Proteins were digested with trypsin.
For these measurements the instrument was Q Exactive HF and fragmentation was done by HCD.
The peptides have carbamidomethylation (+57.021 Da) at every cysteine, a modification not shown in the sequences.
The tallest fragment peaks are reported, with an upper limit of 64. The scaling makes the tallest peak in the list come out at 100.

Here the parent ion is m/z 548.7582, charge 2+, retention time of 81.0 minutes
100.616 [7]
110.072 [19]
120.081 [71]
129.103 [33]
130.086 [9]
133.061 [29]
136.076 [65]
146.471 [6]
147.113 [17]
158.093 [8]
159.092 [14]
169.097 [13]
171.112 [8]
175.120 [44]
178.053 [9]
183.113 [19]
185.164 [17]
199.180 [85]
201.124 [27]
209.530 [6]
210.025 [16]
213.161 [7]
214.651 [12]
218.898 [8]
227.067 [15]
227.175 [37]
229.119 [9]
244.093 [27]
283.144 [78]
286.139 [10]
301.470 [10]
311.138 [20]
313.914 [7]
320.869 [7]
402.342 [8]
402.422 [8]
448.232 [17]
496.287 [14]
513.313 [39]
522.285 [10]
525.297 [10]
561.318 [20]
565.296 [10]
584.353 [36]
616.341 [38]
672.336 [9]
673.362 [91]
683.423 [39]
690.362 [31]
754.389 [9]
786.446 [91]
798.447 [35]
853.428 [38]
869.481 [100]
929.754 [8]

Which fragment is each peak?
y1 (175.120), y3 (448.232), y4 (561.318), y5 (690.362), y6 (853.428), b2 (244.093), y1-17 (158.093), b2-17 (227.067), immonium Y (136.076)

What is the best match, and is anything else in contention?
DQYELLCR
ID confidence: very strong
Likely co-fragmented peptide: LIADVAPGAIR (2+, m/z 548.33): b2 (227.175), y5 (513.313), y6 (584.353), y7 (683.423), y8 (798.447), y9 (869.481)